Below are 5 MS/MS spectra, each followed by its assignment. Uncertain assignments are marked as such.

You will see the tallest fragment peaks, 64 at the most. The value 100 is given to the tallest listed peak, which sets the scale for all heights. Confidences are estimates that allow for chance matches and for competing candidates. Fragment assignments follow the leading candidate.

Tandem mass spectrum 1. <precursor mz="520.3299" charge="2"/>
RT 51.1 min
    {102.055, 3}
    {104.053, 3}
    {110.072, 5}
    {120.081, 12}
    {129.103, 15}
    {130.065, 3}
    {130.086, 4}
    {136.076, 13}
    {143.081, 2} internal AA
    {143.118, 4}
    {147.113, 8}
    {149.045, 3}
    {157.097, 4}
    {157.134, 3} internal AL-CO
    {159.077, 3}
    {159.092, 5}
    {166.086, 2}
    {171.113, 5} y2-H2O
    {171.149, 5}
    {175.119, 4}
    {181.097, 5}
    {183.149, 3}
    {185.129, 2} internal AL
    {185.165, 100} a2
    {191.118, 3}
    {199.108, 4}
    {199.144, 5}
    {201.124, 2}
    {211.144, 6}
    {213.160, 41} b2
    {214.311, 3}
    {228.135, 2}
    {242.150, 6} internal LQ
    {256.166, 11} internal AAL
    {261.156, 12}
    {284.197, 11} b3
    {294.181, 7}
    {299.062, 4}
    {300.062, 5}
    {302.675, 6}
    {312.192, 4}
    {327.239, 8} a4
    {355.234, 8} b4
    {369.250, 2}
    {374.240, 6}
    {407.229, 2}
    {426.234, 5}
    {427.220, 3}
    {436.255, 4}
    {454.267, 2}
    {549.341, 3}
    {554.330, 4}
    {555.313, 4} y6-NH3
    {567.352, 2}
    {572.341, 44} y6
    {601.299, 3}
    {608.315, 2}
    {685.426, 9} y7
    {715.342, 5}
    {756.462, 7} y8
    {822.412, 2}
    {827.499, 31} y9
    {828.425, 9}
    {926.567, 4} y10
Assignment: LVAALQAALGL - favoured, 75%

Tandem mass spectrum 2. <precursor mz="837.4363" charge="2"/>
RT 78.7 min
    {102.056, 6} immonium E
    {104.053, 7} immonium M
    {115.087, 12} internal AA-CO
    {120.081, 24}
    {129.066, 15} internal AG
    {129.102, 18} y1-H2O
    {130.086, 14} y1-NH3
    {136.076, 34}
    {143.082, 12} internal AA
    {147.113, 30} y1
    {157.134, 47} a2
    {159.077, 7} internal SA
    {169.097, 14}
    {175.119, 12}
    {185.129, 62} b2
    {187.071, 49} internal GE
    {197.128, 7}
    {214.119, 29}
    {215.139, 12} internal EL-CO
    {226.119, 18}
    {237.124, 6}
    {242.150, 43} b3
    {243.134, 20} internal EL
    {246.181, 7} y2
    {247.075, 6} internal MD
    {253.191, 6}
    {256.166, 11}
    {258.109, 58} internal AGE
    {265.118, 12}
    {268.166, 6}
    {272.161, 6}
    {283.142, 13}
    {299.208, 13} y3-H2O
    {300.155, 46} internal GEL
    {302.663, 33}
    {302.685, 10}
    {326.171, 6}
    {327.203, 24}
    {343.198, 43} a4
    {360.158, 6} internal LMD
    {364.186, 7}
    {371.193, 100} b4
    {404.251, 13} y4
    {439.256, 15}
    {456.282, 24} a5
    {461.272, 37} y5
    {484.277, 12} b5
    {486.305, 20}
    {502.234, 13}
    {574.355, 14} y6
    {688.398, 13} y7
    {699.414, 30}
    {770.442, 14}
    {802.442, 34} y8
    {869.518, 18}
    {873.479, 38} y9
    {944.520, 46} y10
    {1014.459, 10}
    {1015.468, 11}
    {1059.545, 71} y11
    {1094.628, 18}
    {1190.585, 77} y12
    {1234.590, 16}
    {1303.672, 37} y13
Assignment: LAGELMDAANNLGSAVK - favoured, 75%

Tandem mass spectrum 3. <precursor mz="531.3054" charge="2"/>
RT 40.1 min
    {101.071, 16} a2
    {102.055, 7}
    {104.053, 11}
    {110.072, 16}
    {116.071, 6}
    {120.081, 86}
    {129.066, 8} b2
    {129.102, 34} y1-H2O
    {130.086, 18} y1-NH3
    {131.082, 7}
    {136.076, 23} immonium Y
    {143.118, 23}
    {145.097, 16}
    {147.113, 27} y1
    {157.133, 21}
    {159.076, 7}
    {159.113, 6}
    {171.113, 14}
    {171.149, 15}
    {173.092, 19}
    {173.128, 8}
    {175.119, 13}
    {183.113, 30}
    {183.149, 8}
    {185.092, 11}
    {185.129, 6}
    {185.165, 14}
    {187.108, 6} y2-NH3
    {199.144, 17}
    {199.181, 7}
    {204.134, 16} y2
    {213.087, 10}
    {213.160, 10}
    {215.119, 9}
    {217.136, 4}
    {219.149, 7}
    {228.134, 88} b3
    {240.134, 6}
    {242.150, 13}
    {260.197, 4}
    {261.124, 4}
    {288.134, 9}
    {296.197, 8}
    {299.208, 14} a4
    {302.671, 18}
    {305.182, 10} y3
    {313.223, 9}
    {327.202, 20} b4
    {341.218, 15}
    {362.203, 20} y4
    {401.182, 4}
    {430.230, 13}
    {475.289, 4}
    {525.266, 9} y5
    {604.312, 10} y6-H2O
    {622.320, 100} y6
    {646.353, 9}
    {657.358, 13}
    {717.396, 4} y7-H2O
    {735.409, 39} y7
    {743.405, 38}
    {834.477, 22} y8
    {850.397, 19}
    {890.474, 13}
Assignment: GAVVLPYGTGK - favoured, 75%

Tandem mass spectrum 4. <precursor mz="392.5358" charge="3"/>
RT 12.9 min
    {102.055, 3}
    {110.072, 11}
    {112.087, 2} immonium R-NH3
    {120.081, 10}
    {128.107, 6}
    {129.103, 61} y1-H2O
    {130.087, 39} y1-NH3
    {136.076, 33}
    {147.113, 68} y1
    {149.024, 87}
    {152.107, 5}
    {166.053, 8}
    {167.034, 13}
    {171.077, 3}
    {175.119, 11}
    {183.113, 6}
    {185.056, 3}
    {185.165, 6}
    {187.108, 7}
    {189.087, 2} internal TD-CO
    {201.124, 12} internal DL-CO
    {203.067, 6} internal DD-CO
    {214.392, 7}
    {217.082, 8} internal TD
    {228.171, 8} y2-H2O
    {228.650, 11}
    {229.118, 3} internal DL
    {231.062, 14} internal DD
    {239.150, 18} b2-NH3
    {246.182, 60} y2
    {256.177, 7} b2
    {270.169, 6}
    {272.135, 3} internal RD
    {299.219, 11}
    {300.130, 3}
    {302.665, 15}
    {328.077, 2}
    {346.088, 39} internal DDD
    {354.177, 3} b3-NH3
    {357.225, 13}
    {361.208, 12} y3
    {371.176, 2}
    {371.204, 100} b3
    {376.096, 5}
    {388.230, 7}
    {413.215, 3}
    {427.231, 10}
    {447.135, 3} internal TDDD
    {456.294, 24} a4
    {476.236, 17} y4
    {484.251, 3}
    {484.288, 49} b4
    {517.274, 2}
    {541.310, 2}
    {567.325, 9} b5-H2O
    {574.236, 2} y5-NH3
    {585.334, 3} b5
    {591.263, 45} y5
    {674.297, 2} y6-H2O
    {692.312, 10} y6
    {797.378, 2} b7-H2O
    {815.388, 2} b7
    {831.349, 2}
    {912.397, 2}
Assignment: VRDLTDDDVK - favoured, 75%

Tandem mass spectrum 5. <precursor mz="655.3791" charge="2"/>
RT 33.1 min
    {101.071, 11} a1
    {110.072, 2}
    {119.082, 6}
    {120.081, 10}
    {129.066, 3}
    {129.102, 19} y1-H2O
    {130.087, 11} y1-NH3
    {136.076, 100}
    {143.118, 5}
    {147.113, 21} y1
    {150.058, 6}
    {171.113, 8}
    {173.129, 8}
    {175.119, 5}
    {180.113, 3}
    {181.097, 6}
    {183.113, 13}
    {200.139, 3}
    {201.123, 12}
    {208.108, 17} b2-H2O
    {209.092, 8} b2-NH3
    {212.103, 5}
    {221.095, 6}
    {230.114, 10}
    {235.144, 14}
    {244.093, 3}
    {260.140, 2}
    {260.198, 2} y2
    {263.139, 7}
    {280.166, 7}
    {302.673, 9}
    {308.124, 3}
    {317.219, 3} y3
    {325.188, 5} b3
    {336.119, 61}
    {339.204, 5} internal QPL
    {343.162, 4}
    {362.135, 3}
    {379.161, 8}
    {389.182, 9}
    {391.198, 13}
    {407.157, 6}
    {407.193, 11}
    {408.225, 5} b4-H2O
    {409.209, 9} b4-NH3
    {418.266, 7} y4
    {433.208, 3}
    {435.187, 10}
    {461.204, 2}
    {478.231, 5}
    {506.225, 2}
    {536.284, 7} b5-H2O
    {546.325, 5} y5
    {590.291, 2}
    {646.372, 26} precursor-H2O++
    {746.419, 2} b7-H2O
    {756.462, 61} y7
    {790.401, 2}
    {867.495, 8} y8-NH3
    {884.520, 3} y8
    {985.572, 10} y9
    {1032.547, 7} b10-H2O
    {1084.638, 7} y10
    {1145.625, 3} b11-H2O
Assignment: QPVTQPLQTGLK - favoured, 75%

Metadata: The sample: organism: mouse gut metagenome; material: faeces. Protease for the digest: trypsin. Fragmentation: HCD; instrument: Q Exactive HF.